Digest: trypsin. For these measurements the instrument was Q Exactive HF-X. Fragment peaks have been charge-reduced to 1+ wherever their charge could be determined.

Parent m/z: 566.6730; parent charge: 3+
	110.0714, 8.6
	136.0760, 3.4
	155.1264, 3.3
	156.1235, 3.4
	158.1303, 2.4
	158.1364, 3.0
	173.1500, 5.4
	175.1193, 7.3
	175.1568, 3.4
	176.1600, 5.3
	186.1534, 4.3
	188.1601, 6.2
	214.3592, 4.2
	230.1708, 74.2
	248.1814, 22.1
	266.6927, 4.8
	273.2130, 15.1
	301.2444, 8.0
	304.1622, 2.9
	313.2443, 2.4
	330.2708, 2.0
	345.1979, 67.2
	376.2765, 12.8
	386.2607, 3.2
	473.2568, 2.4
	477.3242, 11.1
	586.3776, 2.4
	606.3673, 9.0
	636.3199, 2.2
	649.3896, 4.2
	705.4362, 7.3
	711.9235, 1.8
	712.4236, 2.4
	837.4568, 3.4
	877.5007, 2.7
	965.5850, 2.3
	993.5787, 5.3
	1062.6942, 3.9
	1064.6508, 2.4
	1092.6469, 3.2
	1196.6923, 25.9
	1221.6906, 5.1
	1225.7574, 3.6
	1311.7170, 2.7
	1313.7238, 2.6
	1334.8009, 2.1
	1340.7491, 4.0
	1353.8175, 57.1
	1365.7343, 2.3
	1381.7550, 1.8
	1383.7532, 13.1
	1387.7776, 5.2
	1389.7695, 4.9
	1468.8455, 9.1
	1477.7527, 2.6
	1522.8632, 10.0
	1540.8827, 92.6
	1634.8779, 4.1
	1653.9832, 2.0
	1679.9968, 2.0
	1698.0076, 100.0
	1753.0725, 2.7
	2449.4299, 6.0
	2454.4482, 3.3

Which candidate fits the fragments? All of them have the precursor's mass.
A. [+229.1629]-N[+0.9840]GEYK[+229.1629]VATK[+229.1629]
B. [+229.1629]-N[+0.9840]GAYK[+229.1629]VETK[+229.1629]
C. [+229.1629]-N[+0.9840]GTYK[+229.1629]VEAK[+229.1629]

Option: B; peptide: [+229.1629]-N[+0.9840]GAYK[+229.1629]VETK[+229.1629].

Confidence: 99%
Fragment matches:
ion	m/z
Y immonium	136.0760
tag ion	230.1708
b1+	345.1979
y1+	376.2765
b3+	473.2568
y2+	477.3242
internal K[+229.1629]VE	586.3776
y3+	606.3673
b4+	636.3199
internal GAYK[+229.1629]	649.3896
y4+	705.4362
a5+	965.5850
b5+	993.5787
y5+	1062.6942
a6+	1064.6508
b6+	1092.6469
b7+	1221.6906
y6+	1225.7574
y8+	1353.8175
precursor+	1698.0076